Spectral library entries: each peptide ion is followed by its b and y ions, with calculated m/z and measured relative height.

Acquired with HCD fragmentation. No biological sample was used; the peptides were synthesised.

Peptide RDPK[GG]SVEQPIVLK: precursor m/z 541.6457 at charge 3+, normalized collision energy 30
	147.11 [410] [y1]
	260.20 [260] [y2]
	272.14 [450] [b2]
	285.20 [190] [y5^2+]
	306.17 [150] [b4^2+]
	349.68 [180] [b5^2+]
	359.27 [200] [y3]
	399.22 [120] [b6^2+]
	463.74 [130] [b7^2+]
	527.77 [180] [b8^2+]
	569.40 [1000] [y5]
	576.29 [60] [b9^2+]
	611.33 [290] [b4]
	632.84 [80] [b10^2+]
	676.40 [140] [y11^2+]
	682.37 [100] [b11^2+]
	697.46 [260] [y6]
	698.36 [240] [b5]
	797.43 [180] [b6]
	826.50 [850] [y7]
	925.57 [170] [y8]
	926.47 [100] [b7]
	1012.60 [220] [y9]
	1054.53 [80] [b8]

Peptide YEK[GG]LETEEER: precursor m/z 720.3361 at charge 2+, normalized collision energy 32
	175.12 [110] [y1]
	293.11 [100] [b2]
	304.16 [150] [y2]
	433.20 [100] [y3]
	535.25 [300] [b3]
	562.25 [110] [y4]
	574.28 [230] [y8^2+]
	638.80 [30] [y9^2+]
	648.34 [70] [b4]
	663.29 [480] [y5]
	777.38 [20] [b5]
	792.34 [850] [y6]
	905.42 [1000] [y7]
	1147.56 [400] [y8]
	1276.60 [60] [y9]

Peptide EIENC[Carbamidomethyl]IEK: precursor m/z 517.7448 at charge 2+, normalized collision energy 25
	147.11 [370] [y1]
	243.13 [160] [b2]
	276.16 [390] [y2]
	389.24 [130] [y3]
	396.68 [160] [y6^2+]
	453.22 [70] [y7^2+]
	549.27 [330] [y4]
	663.31 [730] [y5]
	792.36 [1000] [y6]
	905.44 [20] [y7]

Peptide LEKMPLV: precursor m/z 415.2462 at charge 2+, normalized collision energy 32
	118.09 [1000] [y1]
	231.17 [143] [y2]
	243.13 [95] [b2]
	328.22 [524] [y3]
	371.23 [95] [b3]
	459.26 [95] [y4]
	502.27 [333] [b4]
	587.36 [143] [y5]
	599.32 [190] [b5]
	716.40 [143] [y6]

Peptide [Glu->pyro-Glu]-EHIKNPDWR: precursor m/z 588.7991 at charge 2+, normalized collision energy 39
	175.12 [190] [y1]
	249.10 [1000] [b2]
	361.20 [570] [y2]
	362.18 [110] [b3]
	476.23 [20] [y3]
	573.28 [210] [y4]
	604.32 [40] [b5]
	687.32 [180] [y5]
	815.42 [190] [y6]
	816.40 [70] [b7]
	928.50 [90] [y7]